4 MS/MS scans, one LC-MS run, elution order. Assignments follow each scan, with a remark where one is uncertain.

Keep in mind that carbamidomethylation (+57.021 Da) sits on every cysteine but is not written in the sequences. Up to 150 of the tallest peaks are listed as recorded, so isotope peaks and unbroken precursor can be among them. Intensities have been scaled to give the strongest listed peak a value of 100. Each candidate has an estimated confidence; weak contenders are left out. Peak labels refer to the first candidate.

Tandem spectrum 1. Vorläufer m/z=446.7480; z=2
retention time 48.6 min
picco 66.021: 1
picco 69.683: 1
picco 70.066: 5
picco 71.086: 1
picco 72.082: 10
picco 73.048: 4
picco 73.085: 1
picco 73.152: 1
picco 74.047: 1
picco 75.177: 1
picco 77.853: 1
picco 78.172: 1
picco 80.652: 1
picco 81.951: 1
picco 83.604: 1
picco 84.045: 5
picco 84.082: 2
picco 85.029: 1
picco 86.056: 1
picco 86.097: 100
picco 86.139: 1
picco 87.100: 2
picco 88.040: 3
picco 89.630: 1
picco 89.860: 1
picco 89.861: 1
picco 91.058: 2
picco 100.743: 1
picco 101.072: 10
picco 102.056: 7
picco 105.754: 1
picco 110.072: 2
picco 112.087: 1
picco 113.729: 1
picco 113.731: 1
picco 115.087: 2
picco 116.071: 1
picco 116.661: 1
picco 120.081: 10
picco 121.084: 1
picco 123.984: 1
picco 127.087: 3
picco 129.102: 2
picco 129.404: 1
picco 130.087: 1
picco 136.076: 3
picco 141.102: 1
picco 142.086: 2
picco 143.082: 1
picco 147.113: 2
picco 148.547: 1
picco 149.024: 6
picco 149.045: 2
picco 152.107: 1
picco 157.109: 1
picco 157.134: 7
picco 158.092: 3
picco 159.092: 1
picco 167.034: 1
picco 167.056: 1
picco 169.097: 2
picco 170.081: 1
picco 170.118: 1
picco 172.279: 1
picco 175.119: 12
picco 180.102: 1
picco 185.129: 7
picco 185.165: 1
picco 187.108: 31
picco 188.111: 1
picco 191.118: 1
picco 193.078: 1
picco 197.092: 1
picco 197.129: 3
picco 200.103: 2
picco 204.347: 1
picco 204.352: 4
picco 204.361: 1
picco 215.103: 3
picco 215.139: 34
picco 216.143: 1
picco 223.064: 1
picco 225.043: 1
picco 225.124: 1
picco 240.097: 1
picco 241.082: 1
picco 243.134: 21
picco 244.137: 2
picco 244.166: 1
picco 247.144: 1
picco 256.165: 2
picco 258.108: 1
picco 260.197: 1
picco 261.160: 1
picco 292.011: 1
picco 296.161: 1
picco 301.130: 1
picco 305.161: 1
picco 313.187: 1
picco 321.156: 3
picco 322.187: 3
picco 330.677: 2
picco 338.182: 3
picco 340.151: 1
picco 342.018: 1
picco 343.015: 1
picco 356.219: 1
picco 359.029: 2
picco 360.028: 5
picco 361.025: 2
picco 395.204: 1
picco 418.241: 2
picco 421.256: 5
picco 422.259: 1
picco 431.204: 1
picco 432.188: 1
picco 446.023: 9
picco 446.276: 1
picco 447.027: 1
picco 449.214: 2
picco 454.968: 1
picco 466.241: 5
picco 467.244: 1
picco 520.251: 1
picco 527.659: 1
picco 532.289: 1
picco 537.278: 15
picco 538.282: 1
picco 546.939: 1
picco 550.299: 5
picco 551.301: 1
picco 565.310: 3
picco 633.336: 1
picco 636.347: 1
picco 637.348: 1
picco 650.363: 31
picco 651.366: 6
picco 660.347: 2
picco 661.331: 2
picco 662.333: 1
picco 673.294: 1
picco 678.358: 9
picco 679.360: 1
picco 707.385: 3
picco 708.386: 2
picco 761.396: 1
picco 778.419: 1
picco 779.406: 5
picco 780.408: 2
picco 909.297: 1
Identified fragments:
m/z 86.097: immonium L/I
m/z 215.139: a2
m/z 650.363: y5
m/z 243.134: b2
m/z 537.278: y4
m/z 175.119: y1
m/z 101.072: immonium Q
m/z 157.134: internal LA-28
m/z 185.129: internal LA
m/z 102.056: immonium E
m/z 651.366: y5 iso1
m/z 779.406: y6
m/z 466.241: y3
m/z 84.045: immonium E-18
m/z 338.182: y2
m/z 321.156: y2-17
m/z 158.092: y1-17
m/z 136.076: immonium Y
m/z 87.100: immonium L/I iso1
m/z 244.137: b2 iso1
m/z 200.103: internal AQ
m/z 780.408: y6 iso1
m/z 449.214: y3-17
m/z 112.087: immonium R-17
m/z 313.187: internal LAQ
m/z 538.282: y4 iso1
m/z 761.396: y6-18
m/z 520.251: y4-17
m/z 633.336: y5-17
m/z 356.219: b3
m/z 216.143: a2 iso1
m/z 157.109: y1-18
m/z 467.244: y3 iso1
m/z 225.124: b2-18
Putative peptide: LELAQYR
How sure: 95%
Formula: C40H65N11O12 | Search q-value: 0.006

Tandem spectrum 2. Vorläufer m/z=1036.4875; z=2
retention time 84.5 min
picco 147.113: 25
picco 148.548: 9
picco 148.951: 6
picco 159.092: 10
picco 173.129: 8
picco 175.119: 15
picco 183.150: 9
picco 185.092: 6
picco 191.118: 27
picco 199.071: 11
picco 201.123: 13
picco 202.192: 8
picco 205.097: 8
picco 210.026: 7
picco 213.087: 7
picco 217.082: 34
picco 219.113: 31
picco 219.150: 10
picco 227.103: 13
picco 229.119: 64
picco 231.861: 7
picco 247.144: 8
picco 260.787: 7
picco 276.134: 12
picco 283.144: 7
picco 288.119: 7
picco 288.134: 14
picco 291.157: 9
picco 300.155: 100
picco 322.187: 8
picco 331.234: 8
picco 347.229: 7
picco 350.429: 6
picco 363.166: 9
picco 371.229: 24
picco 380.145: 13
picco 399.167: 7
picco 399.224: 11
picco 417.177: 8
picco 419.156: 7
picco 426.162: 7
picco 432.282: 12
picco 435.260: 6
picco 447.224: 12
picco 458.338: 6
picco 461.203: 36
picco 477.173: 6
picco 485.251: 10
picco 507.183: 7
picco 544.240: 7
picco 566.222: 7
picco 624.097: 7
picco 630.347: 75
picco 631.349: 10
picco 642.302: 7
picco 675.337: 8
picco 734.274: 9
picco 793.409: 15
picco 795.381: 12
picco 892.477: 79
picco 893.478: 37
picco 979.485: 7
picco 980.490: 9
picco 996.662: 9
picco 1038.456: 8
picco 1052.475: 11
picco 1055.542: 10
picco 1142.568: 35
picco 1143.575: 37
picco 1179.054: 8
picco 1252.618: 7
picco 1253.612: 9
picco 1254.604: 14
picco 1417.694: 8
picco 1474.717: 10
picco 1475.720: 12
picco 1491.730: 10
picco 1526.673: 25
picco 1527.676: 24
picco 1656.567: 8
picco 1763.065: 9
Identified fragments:
m/z 892.477: y8
m/z 1143.575: y10 iso1
m/z 893.478: y8 iso1
m/z 461.203: internal PSFE
m/z 1142.568: y10
m/z 219.113: b2
m/z 191.118: a2
m/z 147.113: y1
m/z 288.134: b3-18
m/z 201.123: y2-17
m/z 380.145: internal SEY
m/z 432.282: y4
m/z 1475.720: y13 iso1
m/z 1055.542: y9
m/z 1474.717: y13
m/z 363.166: internal FQS
m/z 1253.612: y11-17
m/z 331.234: y3
m/z 675.337: internal PSFETL
m/z 1417.694: y12
m/z 417.177: b4-18
m/z 288.119: internal ASE
m/z 1252.618: y11-18
Putative peptide: FASEYGFQSYPSFETLAK
How sure: 99%
Formula: C98H134N20O30 | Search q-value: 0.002

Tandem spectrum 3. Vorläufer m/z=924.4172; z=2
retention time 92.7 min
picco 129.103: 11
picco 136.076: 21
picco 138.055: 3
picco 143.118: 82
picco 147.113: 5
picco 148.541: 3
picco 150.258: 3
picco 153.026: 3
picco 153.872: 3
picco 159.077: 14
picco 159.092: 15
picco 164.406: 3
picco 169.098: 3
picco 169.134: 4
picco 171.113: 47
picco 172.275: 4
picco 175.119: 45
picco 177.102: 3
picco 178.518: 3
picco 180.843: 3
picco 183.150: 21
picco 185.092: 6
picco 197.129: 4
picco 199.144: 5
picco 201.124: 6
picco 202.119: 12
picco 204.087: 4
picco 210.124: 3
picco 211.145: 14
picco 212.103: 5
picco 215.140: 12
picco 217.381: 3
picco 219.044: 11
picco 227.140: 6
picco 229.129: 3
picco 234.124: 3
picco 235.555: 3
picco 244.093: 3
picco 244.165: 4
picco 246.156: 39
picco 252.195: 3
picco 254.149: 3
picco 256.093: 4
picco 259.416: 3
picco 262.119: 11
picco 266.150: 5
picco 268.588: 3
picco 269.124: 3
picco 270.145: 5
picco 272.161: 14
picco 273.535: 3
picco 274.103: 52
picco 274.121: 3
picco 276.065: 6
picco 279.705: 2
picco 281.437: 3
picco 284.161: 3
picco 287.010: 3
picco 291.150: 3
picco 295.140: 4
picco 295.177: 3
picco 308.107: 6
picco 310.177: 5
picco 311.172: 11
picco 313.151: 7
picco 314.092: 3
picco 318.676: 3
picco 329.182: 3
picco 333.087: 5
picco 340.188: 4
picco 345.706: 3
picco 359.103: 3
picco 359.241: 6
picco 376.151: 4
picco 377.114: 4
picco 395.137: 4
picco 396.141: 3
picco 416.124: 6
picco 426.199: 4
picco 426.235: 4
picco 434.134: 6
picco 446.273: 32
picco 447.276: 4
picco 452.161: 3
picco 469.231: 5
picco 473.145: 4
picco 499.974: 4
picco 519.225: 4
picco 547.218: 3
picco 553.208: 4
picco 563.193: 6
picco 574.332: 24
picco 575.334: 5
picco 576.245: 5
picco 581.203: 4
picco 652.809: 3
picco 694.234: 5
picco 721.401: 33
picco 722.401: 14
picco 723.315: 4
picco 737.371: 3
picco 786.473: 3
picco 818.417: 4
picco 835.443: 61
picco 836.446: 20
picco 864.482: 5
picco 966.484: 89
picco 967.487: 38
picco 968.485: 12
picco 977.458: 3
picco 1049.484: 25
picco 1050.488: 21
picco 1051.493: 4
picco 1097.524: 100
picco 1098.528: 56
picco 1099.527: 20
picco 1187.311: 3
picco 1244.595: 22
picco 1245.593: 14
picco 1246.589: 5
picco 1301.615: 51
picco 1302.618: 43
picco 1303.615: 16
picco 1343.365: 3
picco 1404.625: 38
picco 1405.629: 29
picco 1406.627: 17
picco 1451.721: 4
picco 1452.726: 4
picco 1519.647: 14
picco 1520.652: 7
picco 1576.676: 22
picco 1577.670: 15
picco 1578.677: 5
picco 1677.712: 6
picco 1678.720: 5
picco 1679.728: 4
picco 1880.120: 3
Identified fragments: -
Putative peptide: no confident match

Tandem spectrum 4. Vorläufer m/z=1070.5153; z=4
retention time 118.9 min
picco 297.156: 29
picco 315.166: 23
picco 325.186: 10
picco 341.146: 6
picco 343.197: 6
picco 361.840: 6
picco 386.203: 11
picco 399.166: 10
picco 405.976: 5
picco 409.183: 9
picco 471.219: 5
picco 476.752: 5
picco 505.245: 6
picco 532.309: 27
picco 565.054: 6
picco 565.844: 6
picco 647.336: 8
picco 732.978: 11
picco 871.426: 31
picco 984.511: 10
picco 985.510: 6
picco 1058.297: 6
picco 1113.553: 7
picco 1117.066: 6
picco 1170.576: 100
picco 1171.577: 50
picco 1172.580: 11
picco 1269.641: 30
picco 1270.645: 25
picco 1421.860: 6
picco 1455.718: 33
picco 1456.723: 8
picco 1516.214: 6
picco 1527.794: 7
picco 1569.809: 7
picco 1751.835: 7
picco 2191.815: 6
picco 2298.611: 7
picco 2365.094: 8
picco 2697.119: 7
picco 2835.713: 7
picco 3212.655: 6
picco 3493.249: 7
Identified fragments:
m/z 1170.576: y11
m/z 1171.577: y11 iso1
m/z 1455.718: y13
m/z 871.426: y8
m/z 1269.641: y12
m/z 297.156: b3-18
m/z 532.309: y5
m/z 1270.645: y12 iso1
m/z 315.166: b3
m/z 1172.580: y11 iso2
m/z 386.203: b4
m/z 984.511: y9
m/z 399.166: internal PWD
m/z 647.336: y6
m/z 1456.723: y13 iso1
m/z 1113.553: y10
m/z 985.510: y9 iso1
m/z 343.197: internal AGTL
Putative peptide: VSQAGTLAWIQWDHPNMPWDFTELWVGELSHDGQSLK
How sure: 90%
Formula: C196H280N50O57S | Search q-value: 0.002

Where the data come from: Proteolysis was carried out with trypsin. Spectrometer: Q Exactive.